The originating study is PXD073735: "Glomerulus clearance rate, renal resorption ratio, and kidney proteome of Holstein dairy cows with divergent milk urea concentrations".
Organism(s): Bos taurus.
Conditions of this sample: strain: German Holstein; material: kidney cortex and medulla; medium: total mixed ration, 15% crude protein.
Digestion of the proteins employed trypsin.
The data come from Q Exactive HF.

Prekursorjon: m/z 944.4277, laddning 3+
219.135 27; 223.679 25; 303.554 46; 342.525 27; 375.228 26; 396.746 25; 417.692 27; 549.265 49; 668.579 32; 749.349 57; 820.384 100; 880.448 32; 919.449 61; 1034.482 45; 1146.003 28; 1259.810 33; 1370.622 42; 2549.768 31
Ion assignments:
* 375.228 = y3
* 549.265 = y4
* 749.349 = y6
* 820.384 = y7
* 919.449 = y8
* 1034.482 = y9
Best candidate: YSNVVFLEVDVDDC[Propionamide]QDVAAEC[Propionamide]EVK - 0.90
Mods: propionamide on C14 and propionamide on C21
Calculated monoisotopic mass: 2830.2677 Da
Matched intensity: 47%
Cleavages seen: 6 of 23
Protein: Thioredoxin (TXN, O97680)
Species: Bos taurus
Order not shown by the fragments: Y1-Q15, A19-E20, E22-K24